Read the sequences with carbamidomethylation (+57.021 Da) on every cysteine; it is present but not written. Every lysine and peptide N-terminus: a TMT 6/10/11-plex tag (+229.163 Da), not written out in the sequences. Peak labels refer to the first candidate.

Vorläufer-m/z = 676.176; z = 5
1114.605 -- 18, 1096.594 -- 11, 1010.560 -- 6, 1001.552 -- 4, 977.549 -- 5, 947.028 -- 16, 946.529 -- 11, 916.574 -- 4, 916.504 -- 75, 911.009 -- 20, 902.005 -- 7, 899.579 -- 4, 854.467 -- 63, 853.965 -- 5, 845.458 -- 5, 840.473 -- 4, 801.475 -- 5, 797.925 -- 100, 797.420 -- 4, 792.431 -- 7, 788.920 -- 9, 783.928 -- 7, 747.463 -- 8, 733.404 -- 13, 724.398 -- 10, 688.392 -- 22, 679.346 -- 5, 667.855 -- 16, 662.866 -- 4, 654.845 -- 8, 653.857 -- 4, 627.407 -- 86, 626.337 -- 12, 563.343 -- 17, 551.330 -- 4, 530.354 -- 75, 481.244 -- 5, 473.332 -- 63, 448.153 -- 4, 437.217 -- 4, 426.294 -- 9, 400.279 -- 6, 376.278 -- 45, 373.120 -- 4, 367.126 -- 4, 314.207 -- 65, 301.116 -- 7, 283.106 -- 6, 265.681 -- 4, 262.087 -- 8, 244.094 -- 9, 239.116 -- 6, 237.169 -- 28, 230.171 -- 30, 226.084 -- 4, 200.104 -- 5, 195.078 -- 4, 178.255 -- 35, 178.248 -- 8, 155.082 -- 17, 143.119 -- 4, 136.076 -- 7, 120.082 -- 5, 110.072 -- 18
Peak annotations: y1 +K 376.278; y2 +P 473.332; y2++ 237.169; y3 +G 530.354; y3++ 265.681; y4 +P 627.407; y4++ 314.207; b2 +PV 426.294; b4 +FD 688.392; b5 +L 801.475; b6 +D 916.504; b8 +PT 1114.605; b9++ +H 626.337; b11++ +TL 733.404; b12++ +E 797.925; b13++ +L 854.467; b14++ +I 911.009; b15++ +A 946.529; b16++ +Q 1010.560; b8-H2O 1096.594; b10-H2O++ 667.855; b11-H2O++ 724.398; b12-H2O++ 788.920; b13-H2O++ 845.458; b14-H2O++ 902.005; b16-H2O++ 1001.552; int. PG 155.082; int. AQ 200.104; int. NE-H2O 226.084; int. TH 239.116; int. NE 244.094; int. M(+15.99)N 262.087; int. NEG-H2O 283.106; int. NEG 301.116; int. PTHT 437.217; int. M(+15.99)NEG 448.153; int. HTLE 481.244; int. PTHTLE 679.346; Imm-H 110.072; Imm-F 120.082; tag ion 230.171; b15++ iso1 947.028
Candidate: PVFDLDPTHTLELIAQM(+15.99)NEGLGIPGPK - 99%
Modifications: oxidation on M17 | Elemental formula: C147[13C]8H248N34[15N]2O45S | Calculated mass: 3375.8154 Da | Bond coverage: 16 of 26 | Observed mass: 3375.844 Da

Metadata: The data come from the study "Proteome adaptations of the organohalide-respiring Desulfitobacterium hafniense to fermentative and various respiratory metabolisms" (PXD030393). The specimen is from Desulfitobacterium hafniense DCB-2. Proteolysis was carried out with trypsin. The measurements used Orbitrap Fusion Lumos as the mass spectrometer and HCD for fragmentation.